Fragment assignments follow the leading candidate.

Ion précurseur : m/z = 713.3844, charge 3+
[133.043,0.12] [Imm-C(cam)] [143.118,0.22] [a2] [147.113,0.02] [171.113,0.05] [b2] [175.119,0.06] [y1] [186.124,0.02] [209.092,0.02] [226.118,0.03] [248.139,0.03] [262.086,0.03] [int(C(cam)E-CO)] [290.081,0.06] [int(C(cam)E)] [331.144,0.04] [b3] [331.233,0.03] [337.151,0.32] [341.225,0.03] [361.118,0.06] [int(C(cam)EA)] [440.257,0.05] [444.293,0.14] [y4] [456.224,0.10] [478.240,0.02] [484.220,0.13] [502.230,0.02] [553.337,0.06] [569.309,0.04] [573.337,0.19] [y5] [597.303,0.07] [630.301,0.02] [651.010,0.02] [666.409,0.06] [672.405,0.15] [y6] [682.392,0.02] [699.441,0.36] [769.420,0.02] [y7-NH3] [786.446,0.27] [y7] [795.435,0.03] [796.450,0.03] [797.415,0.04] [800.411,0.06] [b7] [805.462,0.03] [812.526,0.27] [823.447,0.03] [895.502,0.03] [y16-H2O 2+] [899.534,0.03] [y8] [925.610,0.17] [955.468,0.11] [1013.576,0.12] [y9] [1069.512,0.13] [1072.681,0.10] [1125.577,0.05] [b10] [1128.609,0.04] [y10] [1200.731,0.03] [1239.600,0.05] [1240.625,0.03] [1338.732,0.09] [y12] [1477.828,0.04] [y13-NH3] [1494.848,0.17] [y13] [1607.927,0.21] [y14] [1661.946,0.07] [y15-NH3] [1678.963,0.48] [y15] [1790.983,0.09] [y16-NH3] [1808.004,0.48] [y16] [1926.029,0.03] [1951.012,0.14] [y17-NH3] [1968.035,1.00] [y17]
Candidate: GIC(cam)EAIRPLDNLNVEGLVR (confidence 0.99)
Modified residues: carbamidomethylation on C3 | Molecular formula: C91H156N28O29S | Calculated monoisotopic mass: 2137.1314 Da | Precursor error: -0.0 ppm | Cleavages seen: 14 of 18 | Measured neutral mass: 2137.131 Da

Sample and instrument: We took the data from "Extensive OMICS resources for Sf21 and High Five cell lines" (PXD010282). The study's record names Spodoptera frugiperda and Trichoplusia ni. Sample conditions: strain: High Five; material: cells; extract: tryptic peptides, high pH reversed-phase prefractionated; method: MaxQuant Andromeda peak list, HCD FTMS. The protein sample was treated with trypsin for digestion. Where isotope peaks gave a fragment's charge, it was converted to its singly charged m/z.